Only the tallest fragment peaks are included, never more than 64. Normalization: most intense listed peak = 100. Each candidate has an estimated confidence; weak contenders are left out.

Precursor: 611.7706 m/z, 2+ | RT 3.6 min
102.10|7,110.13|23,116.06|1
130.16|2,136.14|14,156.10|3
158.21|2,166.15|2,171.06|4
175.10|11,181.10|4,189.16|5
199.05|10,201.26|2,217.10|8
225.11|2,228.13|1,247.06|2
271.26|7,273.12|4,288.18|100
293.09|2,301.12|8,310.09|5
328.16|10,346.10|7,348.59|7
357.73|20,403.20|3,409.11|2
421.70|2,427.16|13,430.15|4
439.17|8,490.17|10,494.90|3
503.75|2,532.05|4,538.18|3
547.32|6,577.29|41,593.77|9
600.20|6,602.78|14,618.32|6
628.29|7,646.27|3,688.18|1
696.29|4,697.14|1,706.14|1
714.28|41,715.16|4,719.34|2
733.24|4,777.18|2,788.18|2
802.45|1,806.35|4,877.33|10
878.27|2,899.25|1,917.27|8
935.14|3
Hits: {"ESEYHSSDLR": "99%"}
Modified residues: none
Elemental formula: C50H75N15O21
Calculated monoisotopic mass: 1221.5262 Da
Precursor mass error: +0.4 ppm
Intensity explained: 74%
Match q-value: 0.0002
Measured neutral mass: 1221.527 Da
Residues whose order the peaks leave open: none
Peak assignments: y2 = 288.18 | y5 = 577.29 | y6 = 714.28 | imm H = 110.13 | y6²⁺ = 357.73 | parent-H2O²⁺ = 602.78 | imm Y = 136.14 | y1 = 175.10 | b2-H2O = 199.05 | y4 = 490.17 | y7 = 877.33 | b3-H2O = 328.16 | b8-H2O = 917.27 | y7²⁺ = 439.17 | b2 = 217.10 | b3 = 346.10 | b5-H2O = 628.29 | a1 = 102.10 | y9²⁺ = 547.32 | a2 = 189.16 | y6-H2O = 696.29 | b6 = 733.24 | y3 = 403.20 | b5 = 646.27 | y8²⁺ = 503.75 | y7 iso1 = 878.27 | y6-H2O iso1 = 697.14

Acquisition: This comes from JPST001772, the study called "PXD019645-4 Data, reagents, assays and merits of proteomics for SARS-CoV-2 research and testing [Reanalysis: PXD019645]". The enzyme used for digestion was trypsin. Acquired on Orbitrap Fusion Lumos. Fragment m/z values are accurate only to about 0.5.